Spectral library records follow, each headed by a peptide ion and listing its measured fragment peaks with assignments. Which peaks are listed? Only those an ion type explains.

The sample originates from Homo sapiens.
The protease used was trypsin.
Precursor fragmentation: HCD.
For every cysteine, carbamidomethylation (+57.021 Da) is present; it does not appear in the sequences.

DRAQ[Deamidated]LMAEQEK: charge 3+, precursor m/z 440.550
129.10	63	y1-H2O
130.09	23	y1-NH3
147.11	47	y1
173.09	44	internal-AQ[Deamidated]-CO
201.09	61	internal-AQ[Deamidated]
240.10	51	internal-EQ-H2O
255.11	32	b2-NH3
258.11	70	internal-EQ
258.15	71	y2-H2O
272.14	35	b2
276.16	84	y2
302.65	33	y5^2
329.15	62	internal-AEQ
343.17	38	b3
357.19	26	internal-RAQ[Deamidated]
386.20	102	y3-H2O
387.19	132	y3-NH3
404.22	97	y3
444.22	96	a4
458.19	42	internal-AEQE
470.28	22	internal-RAQ[Deamidated]L
472.22	768	b4
515.25	125	y4-H2O
533.26	207	y4
557.31	166	a5
567.29	46	b5-H2O
568.28	47	b5-NH3
585.30	999	b5
604.30	869	y5
688.35	56	a6
716.34	186	b6
735.34	198	y6
787.38	28	b7
Match confidence: 0.99